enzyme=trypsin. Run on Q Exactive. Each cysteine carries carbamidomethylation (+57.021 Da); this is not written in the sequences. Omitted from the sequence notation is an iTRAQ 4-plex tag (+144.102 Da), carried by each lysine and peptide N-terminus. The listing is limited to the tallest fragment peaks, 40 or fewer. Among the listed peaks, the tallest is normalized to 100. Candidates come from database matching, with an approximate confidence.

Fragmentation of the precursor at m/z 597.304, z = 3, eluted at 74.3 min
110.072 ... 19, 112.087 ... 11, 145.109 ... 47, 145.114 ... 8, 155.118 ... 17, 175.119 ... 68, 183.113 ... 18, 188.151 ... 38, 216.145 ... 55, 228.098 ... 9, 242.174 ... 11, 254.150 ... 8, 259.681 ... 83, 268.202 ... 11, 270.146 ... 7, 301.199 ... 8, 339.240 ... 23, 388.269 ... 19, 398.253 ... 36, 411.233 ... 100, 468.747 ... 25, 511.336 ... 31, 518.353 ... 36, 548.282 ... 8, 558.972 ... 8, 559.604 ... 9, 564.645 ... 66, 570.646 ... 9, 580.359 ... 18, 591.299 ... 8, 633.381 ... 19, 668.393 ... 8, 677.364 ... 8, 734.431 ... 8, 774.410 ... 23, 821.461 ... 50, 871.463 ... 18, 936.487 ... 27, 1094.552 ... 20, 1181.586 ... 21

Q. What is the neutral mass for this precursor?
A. The neutral mass is 1788.890 Da, from (m/z − 1.00728) × 3.

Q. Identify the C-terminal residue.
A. Arginine, symbol R.

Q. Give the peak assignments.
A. 175.119 = y1 +R | 518.353 = y3 +AK | 259.681 = y3 2+ | 633.381 = y4 +D | 734.431 = y5 +T | 821.461 = y6 +S | 411.233 = y6 2+ | 936.487 = y7 +D | 468.747 = y7 2+ | 1094.552 = y9 +SA | 1181.586 = y10 +S | 591.299 = y10 2+ | 216.145 = b1 +A | 398.253 = b3-H3PO4 | 511.336 = b4-H3PO4 | 871.463 = b8-H3PO4 | 188.151 = a1 | 564.645 = p-H3PO4 3+ | 112.087 = immonium R-NH3 | 145.109 = whole tag

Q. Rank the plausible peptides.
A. ALS(ph)LSSADSTDAKR (99%)

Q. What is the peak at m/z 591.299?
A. The peak at m/z 591.299 is assigned to y10 2+, which represents the last 10 residues (SSADSTDAKR), charge 2+.

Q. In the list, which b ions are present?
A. b1.